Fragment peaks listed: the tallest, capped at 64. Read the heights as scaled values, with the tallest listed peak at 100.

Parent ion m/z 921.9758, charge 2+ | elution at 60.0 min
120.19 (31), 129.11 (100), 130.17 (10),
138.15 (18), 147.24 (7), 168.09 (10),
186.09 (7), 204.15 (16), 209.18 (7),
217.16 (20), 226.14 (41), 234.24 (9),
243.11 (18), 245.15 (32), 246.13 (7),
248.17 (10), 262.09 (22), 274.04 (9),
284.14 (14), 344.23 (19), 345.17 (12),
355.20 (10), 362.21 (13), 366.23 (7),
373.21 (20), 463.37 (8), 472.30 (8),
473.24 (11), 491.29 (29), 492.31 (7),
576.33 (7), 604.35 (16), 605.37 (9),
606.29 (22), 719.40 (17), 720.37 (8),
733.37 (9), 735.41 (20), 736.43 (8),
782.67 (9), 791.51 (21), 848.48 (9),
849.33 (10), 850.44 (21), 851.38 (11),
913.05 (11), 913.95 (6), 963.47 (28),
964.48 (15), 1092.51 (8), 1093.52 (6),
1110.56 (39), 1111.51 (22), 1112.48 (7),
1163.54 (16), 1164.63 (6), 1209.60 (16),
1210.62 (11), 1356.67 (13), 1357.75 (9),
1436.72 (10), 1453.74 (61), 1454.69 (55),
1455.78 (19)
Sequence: YTISSALNLM[Oxidation]QIC[Carbamidomethyl]KGK - 0.90
PTMs: oxidation on M10 and carbamidomethylation on C13
Molecular formula: C79H135N21O25S2
Calculated mass: 1841.9379 Da
Precursor mass error: -0.5 ppm
Share of listed intensity explained: 27%
Bond coverage: 5 of 15
Protein match: Ribonuclease P protein subunit p30 (RPP30, P78346)
Position in protein: 168-183
Measured neutral mass: 1841.937 Da
Residues whose order the peaks leave open: Y1-N8, Q11-K14
Fragment assignments: y1 (147.24), y2 (204.15), y6 (733.37), b8 (850.44), b9 (963.47), b10 (1110.56), y1-H2O (129.11), y2-H2O (186.09), b10-H2O (1092.51), parent-H2O++ (913.05), b8 iso1 (851.38), b9 iso1 (964.48), b10 iso1 (1111.51)

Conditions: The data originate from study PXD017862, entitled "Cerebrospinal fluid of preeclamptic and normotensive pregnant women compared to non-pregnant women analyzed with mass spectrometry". Material from Homo sapiens was analysed. Recorded for this sample: material: cerebrospinal fluid. Digestion of the proteins employed trypsin. Instrument: Orbitrap Fusion Lumos. Fragment tolerance: 0.5 m/z.